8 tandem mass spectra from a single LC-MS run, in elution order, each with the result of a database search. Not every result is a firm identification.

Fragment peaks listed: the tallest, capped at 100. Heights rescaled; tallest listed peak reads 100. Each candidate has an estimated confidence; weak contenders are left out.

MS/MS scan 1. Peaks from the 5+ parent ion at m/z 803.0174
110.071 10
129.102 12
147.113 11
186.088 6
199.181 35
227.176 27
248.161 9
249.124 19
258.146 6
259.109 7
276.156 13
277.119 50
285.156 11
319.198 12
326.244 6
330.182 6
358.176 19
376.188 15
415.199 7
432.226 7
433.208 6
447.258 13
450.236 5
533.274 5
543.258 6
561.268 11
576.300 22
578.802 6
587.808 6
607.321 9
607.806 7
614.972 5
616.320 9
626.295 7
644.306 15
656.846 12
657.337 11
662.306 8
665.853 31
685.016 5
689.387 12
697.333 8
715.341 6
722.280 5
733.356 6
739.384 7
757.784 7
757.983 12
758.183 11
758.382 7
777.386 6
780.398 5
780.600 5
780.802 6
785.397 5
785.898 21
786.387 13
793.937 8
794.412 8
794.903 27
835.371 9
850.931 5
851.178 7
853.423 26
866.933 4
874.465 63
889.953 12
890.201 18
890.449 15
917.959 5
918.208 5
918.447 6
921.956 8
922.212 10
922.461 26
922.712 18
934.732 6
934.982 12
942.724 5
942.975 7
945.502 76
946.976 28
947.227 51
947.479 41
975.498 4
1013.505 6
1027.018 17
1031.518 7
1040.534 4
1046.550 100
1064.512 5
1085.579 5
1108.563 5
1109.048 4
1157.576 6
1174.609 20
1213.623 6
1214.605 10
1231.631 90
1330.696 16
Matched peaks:
147.113 y(1) +K
276.156 y(2) +E
722.280 y(6)
835.371 y(7) +L
1064.512 y(9) +TK
853.423 y(15)++
921.956 y(16)++ +H
614.972 y(16)+++
1027.018 y(18)++ +PI
685.016 y(18)+++
757.784 y(34)^5
780.398 y(35)^5 +I
227.176 b(2) +II
326.244 b(3) +V
129.102 y(1)-H2O
258.146 y(2)-H2O
199.181 a(2)
110.071 H immonium
757.983 y(34)^5 isotope
758.183 y(34)^5 2nd isotope
758.382 y(34)^5 3rd isotope
780.600 y(35)^5 isotope
780.802 y(35)^5 2nd isotope
Best candidate: IIVEGVVNKKQDGNETAYPIHPSNVMITKLDESDEK - 0.90
Modifications: none
Share of listed intensity explained: 17%
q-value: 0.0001
Order taken from the database: E4-Y18, P19-I20, P22-I27, T28-K29, D31-D34
Apparently also in the isolation window: EFVGQTAANIEQATK, 2+, precursor 803.91. Ions: y(2) 248.161, b(2) 277.119, y(3) 319.198, b(3) 376.188, b(4) 433.208, y(4) 447.258, b(5) 561.268, y(5) 576.300, y(6) 689.387, b(7) 733.356, y(8) 874.465, y(9) 945.502, b(10) 1031.518, y(10) 1046.550, y(11) 1174.609, y(12) 1231.631, y(13) 1330.696

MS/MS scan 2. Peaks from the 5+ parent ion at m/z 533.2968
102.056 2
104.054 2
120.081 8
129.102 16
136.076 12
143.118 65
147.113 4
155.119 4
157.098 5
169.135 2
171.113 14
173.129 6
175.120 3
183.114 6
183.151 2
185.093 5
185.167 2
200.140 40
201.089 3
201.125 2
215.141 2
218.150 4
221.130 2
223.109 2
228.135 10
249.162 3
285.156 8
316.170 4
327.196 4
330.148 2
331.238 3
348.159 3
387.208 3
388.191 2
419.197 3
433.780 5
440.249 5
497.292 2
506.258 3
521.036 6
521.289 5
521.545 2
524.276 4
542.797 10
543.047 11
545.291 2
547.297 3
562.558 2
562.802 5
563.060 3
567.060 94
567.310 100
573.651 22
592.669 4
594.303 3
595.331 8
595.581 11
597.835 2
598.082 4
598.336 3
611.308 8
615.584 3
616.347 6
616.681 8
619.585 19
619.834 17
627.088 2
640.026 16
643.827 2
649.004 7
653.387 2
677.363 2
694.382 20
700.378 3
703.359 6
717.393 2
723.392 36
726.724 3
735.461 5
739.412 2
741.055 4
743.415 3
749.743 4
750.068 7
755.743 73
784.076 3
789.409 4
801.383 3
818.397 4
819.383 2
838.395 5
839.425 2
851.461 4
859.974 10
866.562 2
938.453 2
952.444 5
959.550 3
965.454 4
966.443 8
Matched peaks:
175.120 y(1) +R
497.292 y(4) +PQP
653.387 y(5) +R
327.196 y(5)++
506.258 y(8)++ +END
859.974 y(14)++
573.651 y(14)+++
616.347 y(15)+++ +K
959.550 y(16)++ +A
640.026 y(16)+++
694.382 y(17)+++ +Y
723.392 y(18)+++ +S
755.743 y(19)+++ +P
171.113 b(2) +GL
285.156 b(3) +N
521.289 b(10)++
851.461 y(14)-NH3++
143.118 a(2)
330.148 internal PSY-H2O
348.159 internal PSY
102.056 E immonium
136.076 Y immonium
616.681 y(15)+++ isotope
Best candidate: GLNLPSYAKPIVLREENDRPQPR - 0.99
Modifications: none
Share of listed intensity explained: 36%
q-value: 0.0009
Order taken from the database: G1-L2, I11-E15, E16-D18, P20-P22

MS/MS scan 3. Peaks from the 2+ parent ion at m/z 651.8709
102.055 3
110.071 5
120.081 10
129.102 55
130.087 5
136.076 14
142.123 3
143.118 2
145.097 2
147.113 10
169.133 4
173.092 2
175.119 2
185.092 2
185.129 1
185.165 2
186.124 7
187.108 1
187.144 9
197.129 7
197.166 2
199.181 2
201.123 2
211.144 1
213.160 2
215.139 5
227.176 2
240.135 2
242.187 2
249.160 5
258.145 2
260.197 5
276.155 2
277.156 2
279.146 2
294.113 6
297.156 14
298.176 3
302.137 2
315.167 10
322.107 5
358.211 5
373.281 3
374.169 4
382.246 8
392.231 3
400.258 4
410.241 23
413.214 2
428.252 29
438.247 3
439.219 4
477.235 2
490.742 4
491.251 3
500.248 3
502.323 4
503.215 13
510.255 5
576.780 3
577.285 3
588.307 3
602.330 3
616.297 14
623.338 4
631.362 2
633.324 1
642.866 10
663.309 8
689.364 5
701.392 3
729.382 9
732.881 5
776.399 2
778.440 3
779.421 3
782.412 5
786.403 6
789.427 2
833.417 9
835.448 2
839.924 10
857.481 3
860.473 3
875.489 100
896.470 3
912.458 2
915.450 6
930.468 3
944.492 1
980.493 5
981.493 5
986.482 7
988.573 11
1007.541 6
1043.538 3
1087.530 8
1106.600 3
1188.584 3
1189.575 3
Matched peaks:
147.113 y(1) +K
260.197 y(2) +L
373.281 y(3) +I
502.323 y(4) +E
631.362 y(5) +E
778.440 y(6) +F
875.489 y(7) +P
438.247 y(7)++
988.573 y(8) +I
315.167 b(3) +EGK
428.252 b(4) +I
930.468 b(8)
1043.538 b(9) +I
129.102 y(1)-H2O
130.087 y(1)-NH3
242.187 y(2)-H2O
857.481 y(7)-H2O
297.156 b(3)-H2O
410.241 b(4)-H2O
102.055 a(1)
400.258 a(4)
642.866 p-H2O++
186.124 internal GK
199.181 internal IL-CO
211.144 internal IP
227.176 internal IL
358.211 internal IPF
374.169 internal PFE
503.215 internal PFEE
616.297 internal PFEEI
729.382 internal PFEEIL
120.081 F immonium
Best candidate: EGKIPFEEILK - 0.99
Modifications: none
Share of listed intensity explained: 58%
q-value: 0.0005
Order taken from the database: E1-K3

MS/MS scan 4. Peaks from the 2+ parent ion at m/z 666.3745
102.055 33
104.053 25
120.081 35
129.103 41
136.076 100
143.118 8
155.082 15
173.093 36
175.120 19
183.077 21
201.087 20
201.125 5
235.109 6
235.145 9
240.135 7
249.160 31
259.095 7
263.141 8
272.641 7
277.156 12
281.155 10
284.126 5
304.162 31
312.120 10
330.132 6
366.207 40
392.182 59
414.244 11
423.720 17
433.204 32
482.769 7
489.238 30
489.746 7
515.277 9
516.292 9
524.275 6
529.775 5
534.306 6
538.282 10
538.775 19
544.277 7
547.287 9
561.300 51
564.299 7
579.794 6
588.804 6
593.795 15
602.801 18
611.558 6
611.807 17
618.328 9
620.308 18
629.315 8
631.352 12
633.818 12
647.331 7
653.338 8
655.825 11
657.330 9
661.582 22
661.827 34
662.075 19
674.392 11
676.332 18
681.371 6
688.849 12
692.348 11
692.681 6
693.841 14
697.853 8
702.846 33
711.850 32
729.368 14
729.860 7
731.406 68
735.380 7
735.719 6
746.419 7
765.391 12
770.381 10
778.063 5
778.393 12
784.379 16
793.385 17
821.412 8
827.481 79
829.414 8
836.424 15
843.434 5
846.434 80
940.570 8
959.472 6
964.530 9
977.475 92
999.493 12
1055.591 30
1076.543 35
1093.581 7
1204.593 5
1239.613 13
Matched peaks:
631.352 y(5)
827.481 y(7) +PV
414.244 y(7)++
940.570 y(8) +I
1055.591 y(9) +D
277.156 b(2) +LY
392.182 b(3) +D
129.103 y(1)-H2O
249.160 a(2)
489.238 internal YDIP
534.306 internal PVHSI
681.371 internal PVHSIF
120.081 F immonium
136.076 Y immonium
Best candidate: LYDIPVHSIFK - 0.90
Modifications: none
Share of listed intensity explained: 25%
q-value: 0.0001
Order taken from the database: L1-Y2, P5-V6, H7-K11

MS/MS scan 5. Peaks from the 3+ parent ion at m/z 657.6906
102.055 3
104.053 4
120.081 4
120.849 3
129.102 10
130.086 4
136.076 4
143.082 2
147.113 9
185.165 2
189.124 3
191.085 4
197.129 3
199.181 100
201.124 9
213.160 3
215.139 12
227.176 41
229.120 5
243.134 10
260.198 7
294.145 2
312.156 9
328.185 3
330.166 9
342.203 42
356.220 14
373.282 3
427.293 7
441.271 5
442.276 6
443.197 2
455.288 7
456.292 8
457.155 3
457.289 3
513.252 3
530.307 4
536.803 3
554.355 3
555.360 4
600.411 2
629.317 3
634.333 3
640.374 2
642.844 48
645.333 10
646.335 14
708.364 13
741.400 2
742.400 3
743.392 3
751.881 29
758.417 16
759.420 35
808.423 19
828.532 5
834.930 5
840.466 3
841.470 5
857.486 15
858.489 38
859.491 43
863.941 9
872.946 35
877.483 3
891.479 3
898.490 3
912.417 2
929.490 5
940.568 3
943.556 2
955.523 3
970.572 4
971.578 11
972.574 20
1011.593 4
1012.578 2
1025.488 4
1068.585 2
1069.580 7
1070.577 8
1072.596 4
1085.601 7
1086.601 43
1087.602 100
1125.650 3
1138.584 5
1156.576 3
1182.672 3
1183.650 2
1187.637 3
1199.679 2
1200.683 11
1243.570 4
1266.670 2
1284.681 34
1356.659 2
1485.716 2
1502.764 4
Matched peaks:
147.113 y(1) +K
260.198 y(2) +L
373.282 y(3) +I
828.532 y(7)
943.556 y(8) +D
1072.596 y(9) +E
536.803 y(9)++
1187.637 y(10) +D
1284.681 y(11) +P
642.844 y(11)++
708.364 y(12)++ +M
1502.764 y(13) +S
751.881 y(13)++
808.423 y(14)++ +I
872.946 y(15)++ +E
929.490 y(16)++ +I
227.176 b(2) +II
356.220 b(3) +E
1356.659 b(12)
129.102 y(1)-H2O
130.086 y(1)-NH3
1266.670 y(11)-H2O
634.333 y(11)-NH3++
1485.716 y(13)-NH3
863.941 y(15)-H2O++
199.181 a(2)
312.156 internal EIS-H2O
330.166 internal EIS
457.155 internal PDED
102.055 E immonium
104.053 M immonium
Best candidate: IIEISMPDEDGRLEILK - 0.99
Modifications: none
Share of listed intensity explained: 41%
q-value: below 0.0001
Order taken from the database: G11-R12, L13-E14
Apparently also in the isolation window: IIDIVLDRANGL, 2+, precursor 656.39. Ions: y(2) 189.124, b(3) 342.203, b(4) 455.288, y(5) 530.307, b(5) 554.355, y(6) 645.333, y(7) 758.417, y(8) 857.486, y(9) 970.572, y(10) 1085.601

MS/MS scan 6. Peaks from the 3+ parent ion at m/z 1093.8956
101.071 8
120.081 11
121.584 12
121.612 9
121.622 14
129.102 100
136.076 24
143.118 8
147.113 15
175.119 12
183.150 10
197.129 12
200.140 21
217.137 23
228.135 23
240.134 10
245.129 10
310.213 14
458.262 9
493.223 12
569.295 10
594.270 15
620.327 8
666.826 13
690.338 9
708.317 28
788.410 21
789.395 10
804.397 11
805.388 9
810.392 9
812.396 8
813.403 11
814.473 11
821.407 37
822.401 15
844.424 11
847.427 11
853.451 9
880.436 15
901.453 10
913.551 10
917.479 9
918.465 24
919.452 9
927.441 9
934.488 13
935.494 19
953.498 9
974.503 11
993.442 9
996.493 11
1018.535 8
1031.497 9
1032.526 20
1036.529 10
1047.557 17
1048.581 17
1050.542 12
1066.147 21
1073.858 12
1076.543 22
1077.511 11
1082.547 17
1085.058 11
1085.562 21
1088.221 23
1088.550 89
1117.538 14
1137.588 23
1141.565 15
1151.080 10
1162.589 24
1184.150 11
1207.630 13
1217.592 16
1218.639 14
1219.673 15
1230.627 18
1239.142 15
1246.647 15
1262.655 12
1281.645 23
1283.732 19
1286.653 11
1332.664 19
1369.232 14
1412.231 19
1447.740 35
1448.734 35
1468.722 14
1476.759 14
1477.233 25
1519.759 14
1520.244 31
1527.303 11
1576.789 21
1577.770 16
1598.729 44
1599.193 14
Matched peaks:
147.113 y(1) +K
493.223 y(5)
594.270 y(6) +T
708.317 y(7) +N
821.407 y(8) +I
934.488 y(9) +I
1047.557 y(10) +L
1162.589 y(11) +D
1447.740 y(14) +GEV
788.410 y(15)++ +K
974.503 y(18)++ +LMQ
1088.550 y(20)++ +LD
1519.759 y(28)++
458.262 b(4)
804.397 b(7) +SMQ
1332.664 b(12)
666.826 b(12)++
1576.789 b(14) +LM
1286.653 b(23)++
129.102 y(1)-H2O
1050.542 b(19)-H2O++
1088.221 p-NH3+++
101.071 Q immonium
1448.734 y(14) isotope
Best candidate: KISESMQNSVLDLMQKGEVDLIINTSSGDK - 0.50; else KISESMQNSVLDLMQKGEVDLLINTSSGDK - 0.50
These differ only by I and L, which have the same mass.

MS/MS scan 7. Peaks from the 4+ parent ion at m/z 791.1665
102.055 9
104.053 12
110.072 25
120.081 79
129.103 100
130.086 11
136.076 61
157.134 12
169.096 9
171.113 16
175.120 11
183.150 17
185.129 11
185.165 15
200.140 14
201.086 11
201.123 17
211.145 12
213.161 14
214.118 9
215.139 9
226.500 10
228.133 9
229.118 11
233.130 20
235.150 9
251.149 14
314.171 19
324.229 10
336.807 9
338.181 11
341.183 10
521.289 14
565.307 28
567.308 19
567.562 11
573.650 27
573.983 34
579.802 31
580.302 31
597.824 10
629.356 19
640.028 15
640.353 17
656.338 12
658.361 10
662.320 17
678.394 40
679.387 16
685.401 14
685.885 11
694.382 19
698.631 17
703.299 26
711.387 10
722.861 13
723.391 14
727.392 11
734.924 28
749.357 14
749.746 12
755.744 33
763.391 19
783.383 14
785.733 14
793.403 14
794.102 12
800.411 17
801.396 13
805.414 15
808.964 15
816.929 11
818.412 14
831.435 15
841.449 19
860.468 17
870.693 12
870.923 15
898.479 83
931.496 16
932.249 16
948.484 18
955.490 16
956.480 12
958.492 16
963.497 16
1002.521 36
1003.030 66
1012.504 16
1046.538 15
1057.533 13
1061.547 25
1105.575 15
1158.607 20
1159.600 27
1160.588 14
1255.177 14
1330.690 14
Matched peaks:
175.120 y(1) +R
338.181 y(2) +Y
565.307 y(4) +NI
678.394 y(5) +L
841.449 y(6) +Y
898.479 y(7) +G
1061.547 y(8) +Y
1158.607 y(9) +P
579.802 y(9)++
685.401 b(11)++
734.924 b(12)++ +V
1002.521 b(17)++
324.229 internal LPI
102.055 E immonium
120.081 F immonium
136.076 Y immonium
580.302 y(9)++ isotope
1003.030 b(17)++ isotope
1159.600 y(9) isotope
Best candidate: RLNEEYKLPILVFTDGDPYGYLNIYR - 0.90
Modifications: none
Share of listed intensity explained: 33%
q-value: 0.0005
Order taken from the database: R1-L11, F13-D17, N23-I24

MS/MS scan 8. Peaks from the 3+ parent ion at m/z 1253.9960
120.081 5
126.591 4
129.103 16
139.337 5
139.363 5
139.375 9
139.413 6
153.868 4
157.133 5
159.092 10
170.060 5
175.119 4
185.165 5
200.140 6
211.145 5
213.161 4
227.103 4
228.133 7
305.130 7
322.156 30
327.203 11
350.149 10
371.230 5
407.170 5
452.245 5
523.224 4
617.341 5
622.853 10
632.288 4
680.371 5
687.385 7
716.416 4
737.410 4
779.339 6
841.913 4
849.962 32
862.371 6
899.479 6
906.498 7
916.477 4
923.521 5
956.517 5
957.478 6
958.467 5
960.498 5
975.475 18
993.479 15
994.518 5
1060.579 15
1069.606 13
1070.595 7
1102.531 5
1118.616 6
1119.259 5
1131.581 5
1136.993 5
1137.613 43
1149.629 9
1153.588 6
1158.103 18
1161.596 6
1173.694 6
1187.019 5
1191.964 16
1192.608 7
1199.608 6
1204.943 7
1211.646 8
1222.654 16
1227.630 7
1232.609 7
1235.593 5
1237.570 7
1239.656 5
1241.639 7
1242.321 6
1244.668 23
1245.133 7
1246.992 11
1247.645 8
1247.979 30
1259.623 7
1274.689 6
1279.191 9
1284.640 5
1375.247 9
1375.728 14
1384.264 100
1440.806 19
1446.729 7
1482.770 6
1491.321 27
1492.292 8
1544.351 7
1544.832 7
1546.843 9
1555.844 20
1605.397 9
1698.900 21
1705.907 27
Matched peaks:
617.341 y(5)
716.416 y(6) +V
1060.579 y(9) +SKE
622.853 y(11)++ +AI
680.371 y(12)++ +D
1698.900 y(15) +PEL
849.962 y(15)++
906.498 y(16)++ +L
1158.103 y(20)++
1222.654 y(21)++ +E
1279.191 y(22)++ +L
1384.264 y(24)++ +PL
1440.806 y(25)++ +L
1491.321 y(26)++ +T
1555.844 y(27)++ +E
1605.397 y(28)++ +V
1118.616 y(30)+++ +GS
1705.907 y(31)++ +G
1137.613 y(31)+++
1191.964 y(32)+++ +Y
350.149 b(2) +WY
407.170 b(3) +G
779.339 b(7)
993.479 b(9) +TL
129.103 y(1)-H2O
200.140 y(2)-H2O
956.517 y(8)-NH3
1149.629 y(20)-NH3++
1375.247 y(24)-H2O++
1375.728 y(24)-NH3++
1546.843 y(27)-H2O++
632.288 b(6)-H2O
862.371 b(8)-H2O
975.475 b(9)-H2O
1192.608 b(21)-NH3++
322.156 a(2)
1247.979 p-H2O+++
211.145 internal LP
227.103 internal PE
371.230 internal LEK
120.081 F immonium
159.092 W immonium
Best candidate: WYGGSVETLPLLEKNNFLPELDAISKEVRENAK - 0.99
Modifications: none
Share of listed intensity explained: 63%
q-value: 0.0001
Order taken from the database: G4-S5, P10-L11, K14-F17, P19-L21, A23-I24, S25-E27, R29-K33

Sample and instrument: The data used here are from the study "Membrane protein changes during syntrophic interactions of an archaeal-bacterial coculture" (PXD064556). The study's record names Nitratidesulfovibrio vulgaris str. Hildenborough and Methanococcus maripaludis S2. Sample details: treatment: monoculture; material: whole cells; medium: CCMA medium, anaerobic, 37 °C; time: stationary phase. Digested with trypsin. The fragmentation method was HCD, and the measurements were made on Orbitrap Exploris 480.